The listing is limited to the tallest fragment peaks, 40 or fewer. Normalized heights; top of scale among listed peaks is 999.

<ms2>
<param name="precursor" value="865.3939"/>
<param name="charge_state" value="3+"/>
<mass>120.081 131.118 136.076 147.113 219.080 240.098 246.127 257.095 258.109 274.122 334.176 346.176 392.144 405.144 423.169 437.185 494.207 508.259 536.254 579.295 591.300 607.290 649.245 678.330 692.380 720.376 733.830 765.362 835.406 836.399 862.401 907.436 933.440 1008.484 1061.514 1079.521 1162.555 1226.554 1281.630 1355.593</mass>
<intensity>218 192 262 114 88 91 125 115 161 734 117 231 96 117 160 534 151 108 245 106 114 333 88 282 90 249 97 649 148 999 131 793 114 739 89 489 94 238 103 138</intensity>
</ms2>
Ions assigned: y1 +K at 147.113, y5 at 591.300, y6 +S at 678.330, y7 +S at 765.362, y8 +A at 836.399, y9 +A at 907.436, y10 +T at 1008.484, y11 +A at 1079.521, y12 +M(+15.99) at 1226.554, y13 +E at 1355.593, b2 +LC(+57.02) at 274.122, b3 +Y at 437.185, b4 +V at 536.254, b5 +A at 607.290, b6 +L at 720.376, b7 +D at 835.406, y11-H2O at 1061.514, y12-CH4SO at 1162.555, a2 at 246.127, a4 at 508.259, a5 at 579.295, a6 at 692.380, int. M(+15.99)A at 219.080, int. EQ-H2O at 240.098, int. EQ at 258.109, int. YVA at 334.176, int. DFE at 392.144, int. QEM(+15.99) at 405.144, int. C(+57.02)YV at 423.169, int. C(+57.02)YVA at 494.207, imm F at 120.081, imm Y at 136.076
Call: LC(+57.02)YVALDFEQEM(+15.99)ATAASSSS(+27.99)LEK (weak, 45%); alternatively LC(+57.02)YVALDFEQEM(+15.99)ATAASSS(+27.99)SLEK (weak, 40%)
Too few site-determining ions to place the modification firmly.

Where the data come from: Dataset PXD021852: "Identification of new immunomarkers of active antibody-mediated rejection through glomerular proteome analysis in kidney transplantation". Organism(s): Homo sapiens. The proteins underwent trypsin digestion. MS used: Orbitrap Fusion Lumos.